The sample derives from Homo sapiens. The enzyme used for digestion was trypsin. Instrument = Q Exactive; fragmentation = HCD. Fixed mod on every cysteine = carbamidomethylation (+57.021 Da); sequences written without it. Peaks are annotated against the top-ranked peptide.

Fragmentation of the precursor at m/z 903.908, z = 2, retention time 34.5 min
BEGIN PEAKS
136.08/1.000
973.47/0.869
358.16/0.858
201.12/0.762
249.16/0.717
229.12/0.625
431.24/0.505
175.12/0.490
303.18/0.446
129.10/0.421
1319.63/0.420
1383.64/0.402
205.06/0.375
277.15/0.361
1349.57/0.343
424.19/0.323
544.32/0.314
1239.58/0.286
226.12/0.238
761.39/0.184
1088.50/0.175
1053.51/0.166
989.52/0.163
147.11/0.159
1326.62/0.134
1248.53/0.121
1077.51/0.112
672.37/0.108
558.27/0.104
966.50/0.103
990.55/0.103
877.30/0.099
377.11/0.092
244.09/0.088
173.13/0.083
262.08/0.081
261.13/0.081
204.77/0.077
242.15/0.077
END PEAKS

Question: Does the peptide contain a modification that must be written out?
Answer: Yes. Modification list: oxidation on M3 and oxidation on M10.

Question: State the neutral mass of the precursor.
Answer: 1805.801 Da, where the mass equals 2 times (m/z − 1.00728).

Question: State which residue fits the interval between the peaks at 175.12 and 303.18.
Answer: Gap: 128.06 | Match: glutamine (Q) | Residue mass: 128.06

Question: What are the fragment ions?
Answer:
175.12,y1
303.18,y2
431.24,y3
544.32,y4
672.37,y5
966.50,y7
1053.51,y8
1239.58,y10
1326.62,y11
1383.64,y12
277.15,b2
424.19,b3
989.52,y8-CH4SO
1319.63,y12-CH4SO
249.16,a2
205.06,M(ox)G internal
242.15,QL internal
261.13,IM(ox) internal
136.08,imm Y

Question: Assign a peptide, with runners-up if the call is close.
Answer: YIM(ox)GSGESFM(ox)QLQQR
Confidence: 0.99

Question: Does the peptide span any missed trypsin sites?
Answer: No missed sites.